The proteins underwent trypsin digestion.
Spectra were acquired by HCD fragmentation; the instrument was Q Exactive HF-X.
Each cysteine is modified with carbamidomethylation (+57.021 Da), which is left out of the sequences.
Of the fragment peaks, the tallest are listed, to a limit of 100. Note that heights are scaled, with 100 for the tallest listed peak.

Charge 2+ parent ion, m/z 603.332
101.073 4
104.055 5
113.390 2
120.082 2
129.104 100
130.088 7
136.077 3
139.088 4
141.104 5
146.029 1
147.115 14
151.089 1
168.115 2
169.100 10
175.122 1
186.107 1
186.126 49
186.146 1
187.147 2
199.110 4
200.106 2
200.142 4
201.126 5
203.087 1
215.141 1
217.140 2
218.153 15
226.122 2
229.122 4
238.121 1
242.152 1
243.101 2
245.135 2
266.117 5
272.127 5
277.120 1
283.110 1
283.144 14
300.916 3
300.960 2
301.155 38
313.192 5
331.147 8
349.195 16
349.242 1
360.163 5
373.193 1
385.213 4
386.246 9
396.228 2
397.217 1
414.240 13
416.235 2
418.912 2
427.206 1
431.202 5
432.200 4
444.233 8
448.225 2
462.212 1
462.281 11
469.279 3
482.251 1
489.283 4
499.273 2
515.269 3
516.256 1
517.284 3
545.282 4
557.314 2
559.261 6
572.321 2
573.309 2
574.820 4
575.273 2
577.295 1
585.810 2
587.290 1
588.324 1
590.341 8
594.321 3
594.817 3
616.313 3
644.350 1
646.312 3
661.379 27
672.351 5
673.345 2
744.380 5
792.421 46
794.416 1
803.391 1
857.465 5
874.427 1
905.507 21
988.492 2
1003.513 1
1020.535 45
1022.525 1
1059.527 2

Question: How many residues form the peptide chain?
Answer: 11 residues.

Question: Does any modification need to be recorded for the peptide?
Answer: Nope.

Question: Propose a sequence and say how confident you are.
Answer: GKDIMAQIMAK [0.99]

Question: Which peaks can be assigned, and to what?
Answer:
immonium Q	101.07
immonium M	104.06
y1-H2O	129.10
y1-NH3	130.09
y1	147.12
b2-H2O	168.12
b2-NH3	169.10
b2	186.13
int(AQ)	200.11
y2-H2O	200.14
y2-NH3	201.13
int(MA)	203.09
int(IM-CO)	217.14
y2	218.15
int(DI)	229.12
int(QI)	242.15
int(IM)	245.14
b3-H2O	283.14
b3	301.16
int(AQI)	313.19
int(MAQ)	331.15
y3	349.20
int(DIM)	360.16
int(QIM)	373.19
a4	386.25
b4-H2O	396.23
b4-NH3	397.22
b4	414.24
int(DIMA)	431.20
int(IMAQ)	444.23
y4	462.28
a5	517.28
b5	545.28
y5-NH3	573.31
y10++	574.82
y5	590.34
precursor-H2O++	594.32
precursor-NH3++	594.82
y6-NH3	644.35
y6	661.38
b7	744.38
y7	792.42
b8	857.47
y8	905.51
y9-NH3	1003.51
y9	1020.54

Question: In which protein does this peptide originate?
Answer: Toxic anion resistance protein (RAK27_13155, A0AAW9JS43, Carnobacterium maltaromaticum), residues 116 to 126.

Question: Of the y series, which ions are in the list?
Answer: y1, y2, y3, y4, y5, y6, y7, y8, y9 and y10.